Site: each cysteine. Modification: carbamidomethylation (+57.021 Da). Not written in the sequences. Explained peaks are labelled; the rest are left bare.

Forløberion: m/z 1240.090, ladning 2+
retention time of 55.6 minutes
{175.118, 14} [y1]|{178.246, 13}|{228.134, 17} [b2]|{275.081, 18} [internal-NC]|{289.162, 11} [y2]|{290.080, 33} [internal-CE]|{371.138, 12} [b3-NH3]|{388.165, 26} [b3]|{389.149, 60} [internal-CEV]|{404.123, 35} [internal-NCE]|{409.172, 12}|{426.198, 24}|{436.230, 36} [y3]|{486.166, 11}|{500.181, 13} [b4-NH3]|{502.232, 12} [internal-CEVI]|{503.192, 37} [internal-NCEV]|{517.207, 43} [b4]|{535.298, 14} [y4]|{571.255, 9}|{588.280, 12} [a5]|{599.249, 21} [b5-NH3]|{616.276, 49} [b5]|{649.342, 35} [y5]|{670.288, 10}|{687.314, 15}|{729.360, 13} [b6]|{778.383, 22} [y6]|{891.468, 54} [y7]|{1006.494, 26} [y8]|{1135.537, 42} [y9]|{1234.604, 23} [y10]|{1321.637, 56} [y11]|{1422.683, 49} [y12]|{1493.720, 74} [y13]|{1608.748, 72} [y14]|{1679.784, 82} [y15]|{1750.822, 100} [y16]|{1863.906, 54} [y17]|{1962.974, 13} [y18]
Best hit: LNCEVIAADATSVEDLENVFNR - very high, 99%
PTMs: only the fixed ones
Share of listed intensity explained: 93%
Observed mass: 2478.165 Da
Order not fixed by the main ion series: L1-N2

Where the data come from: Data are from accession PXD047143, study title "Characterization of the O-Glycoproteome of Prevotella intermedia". Sample origin: Prevotella intermedia ATCC 25611 = DSM 20706. The sample: strain: ATCC 25611. Enzyme used for proteolysis: trypsin. Analysis was carried out on Orbitrap Fusion Lumos.